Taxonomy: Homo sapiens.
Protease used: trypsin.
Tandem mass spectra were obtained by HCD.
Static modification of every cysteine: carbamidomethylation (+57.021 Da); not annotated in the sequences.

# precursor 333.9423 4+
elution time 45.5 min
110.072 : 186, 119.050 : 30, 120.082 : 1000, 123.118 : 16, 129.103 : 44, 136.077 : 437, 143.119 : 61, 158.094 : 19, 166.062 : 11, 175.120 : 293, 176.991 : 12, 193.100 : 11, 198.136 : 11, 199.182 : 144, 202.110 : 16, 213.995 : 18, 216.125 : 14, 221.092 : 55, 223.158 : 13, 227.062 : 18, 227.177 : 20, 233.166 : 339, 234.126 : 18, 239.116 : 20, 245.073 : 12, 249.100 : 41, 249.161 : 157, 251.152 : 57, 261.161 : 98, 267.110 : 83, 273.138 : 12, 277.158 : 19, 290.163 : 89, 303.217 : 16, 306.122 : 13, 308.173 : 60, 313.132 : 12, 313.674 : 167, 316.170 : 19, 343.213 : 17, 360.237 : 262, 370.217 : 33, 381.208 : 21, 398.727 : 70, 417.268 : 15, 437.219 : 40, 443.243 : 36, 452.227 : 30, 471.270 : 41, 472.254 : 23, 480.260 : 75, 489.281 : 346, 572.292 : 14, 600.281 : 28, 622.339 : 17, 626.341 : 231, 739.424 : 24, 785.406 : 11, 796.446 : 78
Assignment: FLLYGLHEGKR
P(correct): 99%
Mods: none; Molecular formula: C63H97N17O15; Share of listed intensity explained: 89%; Order not shown by the fragments: F1-L2
Peaks accounted for:
110.072 : 186 (imm H), 119.050 : 30 (?), 120.082 : 1000 (imm F), 123.118 : 16 (?), 129.103 : 44 (?), 136.077 : 437 (imm Y), 143.119 : 61 (?), 158.094 : 19 (y1-NH3), 166.062 : 11 (?), 175.120 : 293 (y1), 176.991 : 12 (?), 193.100 : 11 (YG-CO internal), 198.136 : 11 (?), 199.182 : 144 (LL-CO internal), 202.110 : 16 (?), 213.995 : 18 (?), 216.125 : 14 (?), 221.092 : 55 (YG internal), 223.158 : 13 (LH-CO internal), 227.062 : 18 (?), 227.177 : 20 (LL internal), 233.166 : 339 (a2), 234.126 : 18 (?), 239.116 : 20 (HE-CO internal), 245.073 : 12 (?), 249.100 : 41 (HE-H2O internal), 249.161 : 157 (LY-CO internal), 251.152 : 57 (LH internal), 261.161 : 98 (b2), 267.110 : 83 (HE internal), 273.138 : 12 (?), 277.158 : 19 (LY internal), 290.163 : 89 (?), 303.217 : 16 (y2), 306.122 : 13 (?), 308.173 : 60 (GLH internal), 313.132 : 12 (?), 313.674 : 167 (y5^2), 316.170 : 19 (?), 343.213 : 17 (y3-NH3), 360.237 : 262 (y3), 370.217 : 33 (y6^2), 381.208 : 21 (?), 398.727 : 70 (y7^2), 417.268 : 15 (?), 437.219 : 40 (GLHE internal), 443.243 : 36 (?), 452.227 : 30 (HEGK internal), 471.270 : 41 (y4-H2O), 472.254 : 23 (y4-NH3), 480.260 : 75 (y8^2), 489.281 : 346 (y4), 572.292 : 14 (?), 600.281 : 28 (?), 622.339 : 17 (?), 626.341 : 231 (y5), 739.424 : 24 (y6), 785.406 : 11 (?), 796.446 : 78 (y7)